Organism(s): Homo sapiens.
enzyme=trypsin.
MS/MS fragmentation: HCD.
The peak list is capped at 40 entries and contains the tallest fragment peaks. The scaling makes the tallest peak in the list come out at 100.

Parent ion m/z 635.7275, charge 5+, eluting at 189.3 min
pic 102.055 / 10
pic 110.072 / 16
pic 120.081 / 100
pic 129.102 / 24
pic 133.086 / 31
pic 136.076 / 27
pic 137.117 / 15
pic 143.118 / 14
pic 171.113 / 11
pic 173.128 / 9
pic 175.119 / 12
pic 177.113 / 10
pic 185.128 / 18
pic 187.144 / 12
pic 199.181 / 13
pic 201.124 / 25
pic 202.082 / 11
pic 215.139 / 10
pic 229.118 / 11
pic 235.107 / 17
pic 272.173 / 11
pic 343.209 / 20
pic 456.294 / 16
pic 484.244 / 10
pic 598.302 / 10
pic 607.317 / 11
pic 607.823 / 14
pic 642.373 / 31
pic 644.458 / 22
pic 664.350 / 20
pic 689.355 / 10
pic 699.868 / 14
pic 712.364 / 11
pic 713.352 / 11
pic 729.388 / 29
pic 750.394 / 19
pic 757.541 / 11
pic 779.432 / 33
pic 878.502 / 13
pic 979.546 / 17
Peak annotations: 175.12 [y1 +R]; 272.17 [y2 +P]; 343.21 [y3 +A]; 456.29 [y4 +I]; 642.37 [y5 +W]; 779.43 [y6 +H]; 878.50 [y7 +V]; 979.55 [y8 +T]; 664.35 [y11 2+ +NSF]; 699.87 [y12 2+ +A]; 750.39 [y13 2+ +T]; 120.08 [b2-H2O 2+]; 712.36 [b7-H2O]; 713.35 [b7-NH3]; 484.24 [b10-H2O 2+]; 598.30 [b12-H2O 2+]; 143.12 [internal GL-CO]; 171.11 [internal GL]; 173.13 [internal TV-CO]; 185.13 [internal IA]; 187.14 [internal IT-CO]; 201.12 [internal TV]; 202.08 [internal NS]; 215.14 [internal IT]; 229.12 [internal LD]; 235.11 [internal FS]; 110.07 [imm(H)]
Plausible peptides:
* QKTGLDSPTGIDFSDITANSFTVHWIAPR (probable)
Error: +7.2 ppm
Explained intensity: 69%
Taxon: Homo sapiens
Observed mass: 3173.601 Da
Residues whose order the peaks leave open: Q1-I16, N19-F21